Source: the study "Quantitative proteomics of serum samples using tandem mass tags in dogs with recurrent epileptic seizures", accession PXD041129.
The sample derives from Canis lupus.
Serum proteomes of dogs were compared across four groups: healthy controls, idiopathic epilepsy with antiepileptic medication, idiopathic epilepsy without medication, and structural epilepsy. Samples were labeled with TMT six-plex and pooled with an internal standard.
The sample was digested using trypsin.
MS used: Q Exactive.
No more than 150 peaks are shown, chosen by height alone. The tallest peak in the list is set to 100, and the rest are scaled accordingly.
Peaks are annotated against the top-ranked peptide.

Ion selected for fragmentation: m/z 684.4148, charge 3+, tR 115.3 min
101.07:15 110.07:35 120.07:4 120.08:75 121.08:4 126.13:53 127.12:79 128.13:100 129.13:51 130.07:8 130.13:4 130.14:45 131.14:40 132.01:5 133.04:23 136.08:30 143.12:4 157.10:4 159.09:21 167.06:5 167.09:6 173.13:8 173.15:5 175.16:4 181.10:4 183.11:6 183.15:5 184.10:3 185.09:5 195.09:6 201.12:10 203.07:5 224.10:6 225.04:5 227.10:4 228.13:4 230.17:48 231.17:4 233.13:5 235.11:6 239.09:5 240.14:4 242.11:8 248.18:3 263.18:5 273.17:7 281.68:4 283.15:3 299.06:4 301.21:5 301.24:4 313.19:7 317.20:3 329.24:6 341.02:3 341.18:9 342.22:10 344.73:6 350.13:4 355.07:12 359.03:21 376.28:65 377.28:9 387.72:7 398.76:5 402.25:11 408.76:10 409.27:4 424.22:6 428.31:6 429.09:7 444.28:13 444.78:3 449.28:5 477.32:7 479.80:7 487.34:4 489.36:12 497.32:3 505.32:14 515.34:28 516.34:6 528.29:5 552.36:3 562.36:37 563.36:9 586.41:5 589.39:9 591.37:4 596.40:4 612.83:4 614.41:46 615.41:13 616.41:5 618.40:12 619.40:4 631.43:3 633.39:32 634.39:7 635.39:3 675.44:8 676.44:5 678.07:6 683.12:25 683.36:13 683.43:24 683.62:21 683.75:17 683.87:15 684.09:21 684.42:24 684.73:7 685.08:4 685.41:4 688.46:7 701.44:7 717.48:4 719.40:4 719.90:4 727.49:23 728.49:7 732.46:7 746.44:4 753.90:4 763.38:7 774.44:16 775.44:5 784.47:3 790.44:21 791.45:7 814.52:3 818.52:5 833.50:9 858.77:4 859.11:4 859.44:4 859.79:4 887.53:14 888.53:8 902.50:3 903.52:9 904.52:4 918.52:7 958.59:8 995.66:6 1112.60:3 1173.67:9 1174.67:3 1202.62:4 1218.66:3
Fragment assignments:
imm. Q: 101.07
imm. F: 120.08
imm. F 13C: 121.08
reporter: 126.13
reporter: 127.12
reporter: 128.13
reporter: 129.13
reporter: 130.13
reporter: 130.14
reporter: 131.14
tag ion: 230.17
tag ion 13C: 231.17
y1: 376.28
y1 13C: 377.28
y2: 505.32
b3: 589.39
y3: 618.40
b4: 688.46
y4: 717.48
y5: 818.52
b7: 958.59
Sequence: (tmt)-FVIVQAAFGATVLEK(tmt) - 0.99
Theoretical neutral mass: 2050.2232 Da | Precursor error: -0.3 ppm | Bonds covered: 8 of 14 | Protein match: Complement C3 (C3, A0A8C0NYP3) | Organism: Canis lupus